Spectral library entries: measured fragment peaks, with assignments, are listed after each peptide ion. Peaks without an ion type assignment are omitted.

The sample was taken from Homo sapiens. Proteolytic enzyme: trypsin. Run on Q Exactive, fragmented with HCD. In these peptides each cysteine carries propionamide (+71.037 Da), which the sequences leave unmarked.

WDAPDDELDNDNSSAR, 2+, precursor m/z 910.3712
141.102  9 <internal-AP-CO>, 159.092  59 <imm(W)>, 169.097  3 <internal-AP>, 175.119  19 <y1>, 185.092  9 <internal-PD-CO>, 213.087  25 <internal-PD>, 246.156  11 <y2>, 274.120  6 <a2>, 284.124  8 <internal-DAP>, 302.114  85 <b2>,
328.115  33 <internal-PDD>, 333.189  15 <y3>, 360.104  4 <internal-DDE>, 373.150  27 <b3>, 399.151  13 <internal-DAPD>, 420.220  12 <y4>, 457.157  30 <internal-PDDE>, 517.243  3 <y5-NH3>, 534.264  50 <y5>, 570.239  10 <internal-PDDEL>,
632.269  3 <y6-NH3>, 649.289  23 <y6>, 667.257  3 <y12-NH3^2+>, 685.266  14 <internal-PDDELD>, 715.296  9 <y13-H2O^2+>, 715.793  11 <y13-NH3^2+>, 724.301  59 <y13^2+>, 750.814  4 <y14-H2O^2+>, 759.821  27 <y14^2+>, 763.332  73 <y7>,
861.331  7 <y8-NH3>, 878.360  97 <y8>, 991.444  72 <y9>, 1102.471  11 <y10-H2O>, 1120.487  34 <y10>, 1218.489  7 <y11-NH3>, 1235.516  36 <y11>, 1350.542  34 <y12>, 1429.571  4 <y13-H2O>, 1430.576  10 <y13-NH3>,
1447.597  100 <y13>, 1518.637  20 <y14>, 1633.665  14 <y15>
Assignment confidence: 99%